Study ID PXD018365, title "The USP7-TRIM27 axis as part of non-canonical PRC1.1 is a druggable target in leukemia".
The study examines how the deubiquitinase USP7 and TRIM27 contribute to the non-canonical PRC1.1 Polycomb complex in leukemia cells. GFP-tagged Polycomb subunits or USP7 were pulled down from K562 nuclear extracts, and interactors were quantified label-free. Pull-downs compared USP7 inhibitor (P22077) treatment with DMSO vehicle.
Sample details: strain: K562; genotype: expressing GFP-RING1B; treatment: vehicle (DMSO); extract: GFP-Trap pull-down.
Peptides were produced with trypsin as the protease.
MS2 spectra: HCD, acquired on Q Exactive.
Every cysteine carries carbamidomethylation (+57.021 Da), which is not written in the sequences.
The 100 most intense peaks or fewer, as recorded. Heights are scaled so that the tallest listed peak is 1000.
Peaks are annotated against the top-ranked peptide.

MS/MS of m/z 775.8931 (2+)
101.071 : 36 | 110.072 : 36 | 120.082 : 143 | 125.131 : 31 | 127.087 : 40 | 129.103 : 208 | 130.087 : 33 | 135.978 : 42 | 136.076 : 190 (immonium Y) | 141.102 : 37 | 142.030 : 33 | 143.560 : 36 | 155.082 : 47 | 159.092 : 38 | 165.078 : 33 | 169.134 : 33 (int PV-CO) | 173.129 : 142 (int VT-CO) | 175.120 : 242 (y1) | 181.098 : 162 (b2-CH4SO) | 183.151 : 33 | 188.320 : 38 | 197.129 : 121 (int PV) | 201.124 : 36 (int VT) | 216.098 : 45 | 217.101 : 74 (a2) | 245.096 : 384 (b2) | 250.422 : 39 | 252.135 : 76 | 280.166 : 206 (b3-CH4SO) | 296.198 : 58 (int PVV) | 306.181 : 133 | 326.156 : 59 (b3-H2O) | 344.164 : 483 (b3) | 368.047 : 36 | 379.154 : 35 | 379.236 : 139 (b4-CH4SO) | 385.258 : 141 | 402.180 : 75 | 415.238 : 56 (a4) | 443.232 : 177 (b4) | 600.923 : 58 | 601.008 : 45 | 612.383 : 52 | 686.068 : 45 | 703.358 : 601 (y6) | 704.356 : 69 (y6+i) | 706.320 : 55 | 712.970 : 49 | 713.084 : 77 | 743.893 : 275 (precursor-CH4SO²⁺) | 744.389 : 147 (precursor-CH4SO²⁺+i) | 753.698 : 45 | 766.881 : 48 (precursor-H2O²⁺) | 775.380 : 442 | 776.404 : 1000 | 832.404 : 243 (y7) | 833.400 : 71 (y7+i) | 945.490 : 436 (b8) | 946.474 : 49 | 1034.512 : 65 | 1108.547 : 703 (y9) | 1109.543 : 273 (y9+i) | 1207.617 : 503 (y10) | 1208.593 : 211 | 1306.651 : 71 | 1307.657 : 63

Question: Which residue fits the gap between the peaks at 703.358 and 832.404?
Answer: Gap: 129.046 | Match: glutamate (E) | Residue mass: 129.043

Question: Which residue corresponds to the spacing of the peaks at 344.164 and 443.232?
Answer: The interval measures 99.068 and matches valine (V), residue mass 99.068.

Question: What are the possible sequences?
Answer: M[Oxidation]PVVYLEPCAVTR
ID confidence: 99%
Also possible: -

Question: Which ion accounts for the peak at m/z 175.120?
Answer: The ion y1 gives the peak at m/z 175.120; it corresponds to the last residue (R), charge 1+.